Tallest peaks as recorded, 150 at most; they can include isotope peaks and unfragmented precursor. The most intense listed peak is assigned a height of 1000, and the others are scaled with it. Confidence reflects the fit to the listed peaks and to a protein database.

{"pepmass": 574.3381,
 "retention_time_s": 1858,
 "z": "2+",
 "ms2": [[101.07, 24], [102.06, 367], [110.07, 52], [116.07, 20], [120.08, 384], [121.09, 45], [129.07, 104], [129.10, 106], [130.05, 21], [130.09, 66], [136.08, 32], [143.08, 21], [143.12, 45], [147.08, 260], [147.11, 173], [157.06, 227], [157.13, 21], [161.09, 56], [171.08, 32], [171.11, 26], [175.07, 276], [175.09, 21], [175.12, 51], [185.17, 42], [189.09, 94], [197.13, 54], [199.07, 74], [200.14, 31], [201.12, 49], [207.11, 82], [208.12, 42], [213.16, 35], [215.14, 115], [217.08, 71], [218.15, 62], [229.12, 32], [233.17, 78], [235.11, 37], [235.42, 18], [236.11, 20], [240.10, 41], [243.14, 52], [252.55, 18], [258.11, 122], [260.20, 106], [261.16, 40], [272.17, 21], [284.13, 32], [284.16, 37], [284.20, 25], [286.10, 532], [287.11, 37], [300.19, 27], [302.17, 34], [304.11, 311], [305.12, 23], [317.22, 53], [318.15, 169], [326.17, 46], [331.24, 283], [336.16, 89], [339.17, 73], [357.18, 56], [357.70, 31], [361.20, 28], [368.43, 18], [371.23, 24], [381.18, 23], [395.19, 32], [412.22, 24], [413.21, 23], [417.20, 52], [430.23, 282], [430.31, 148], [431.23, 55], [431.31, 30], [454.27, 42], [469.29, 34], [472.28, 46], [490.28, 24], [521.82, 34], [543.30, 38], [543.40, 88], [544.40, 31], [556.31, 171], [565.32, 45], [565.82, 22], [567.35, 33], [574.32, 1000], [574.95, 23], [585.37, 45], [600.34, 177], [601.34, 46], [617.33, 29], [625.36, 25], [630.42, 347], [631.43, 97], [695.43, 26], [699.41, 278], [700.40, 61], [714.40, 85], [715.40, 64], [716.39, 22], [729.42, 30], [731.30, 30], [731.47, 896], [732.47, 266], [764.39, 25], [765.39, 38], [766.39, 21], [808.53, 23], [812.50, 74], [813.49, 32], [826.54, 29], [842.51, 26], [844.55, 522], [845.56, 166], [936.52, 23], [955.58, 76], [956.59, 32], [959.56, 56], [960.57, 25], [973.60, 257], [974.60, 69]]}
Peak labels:
mz,ion
147.11,y1 +K
260.20,y2 +L
331.24,y3 +A
430.31,y4 +V
630.42,y6 +SL
731.47,y7 +T
844.55,y8 +L
973.60,y9 +E
175.07,b2 +SS
304.11,b3 +E
417.20,b4 +L
129.10,y1-H2O
130.09,y1-NH3
826.54,y8-H2O
955.58,y9-H2O
521.82,y10-H2O++
157.06,b2-H2O
286.10,b3-H2O
147.08,a2
143.12,internal-VA-CO
161.09,internal-TS-CO
171.08,internal-TS-H2O
171.11,internal-VA
185.17,internal-LV-CO
189.09,internal-TS
197.13,internal-LT-H2O
199.07,internal-SE-H2O
201.12,internal-SL
213.16,internal-LV
215.14,internal-LT
217.08,internal-SE
243.14,internal-EL
284.16,internal-LTS-H2O
284.20,internal-LVA
300.19,internal-SLV
302.17,internal-LTS
371.23,internal-SLVA
102.06,E immonium
287.11,b3-H2O M+1
305.12,b3 M+1
431.31,y4 M+1
631.43,y6 M+1
732.47,y7 M+1
845.56,y8 M+1
956.59,y9-H2O M+1
974.60,y9 M+1
Peptide call: SSELTSLVALK (confidence 0.99)
Mods: none | Elemental formula: C50H90N12O18 | Error: +10.5 ppm | Bonds covered: 8 of 10 | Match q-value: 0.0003 | From protein: Heterodisulfide reductase subunit A (C3Y92_17695, A0A4P6HU23) | Specificity: one end was not made by the enzyme

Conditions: Conditions of this sample: material: cells; genotype: wild type; treatment: electron donor: methanol; dose: 20 mM; medium: sulfate basal medium with cobalt and vitamin B12; time: mid-exponential phase. Digestion of the proteins employed trypsin. Precursors were fragmented using HCD; instrument: Orbitrap Exploris 480.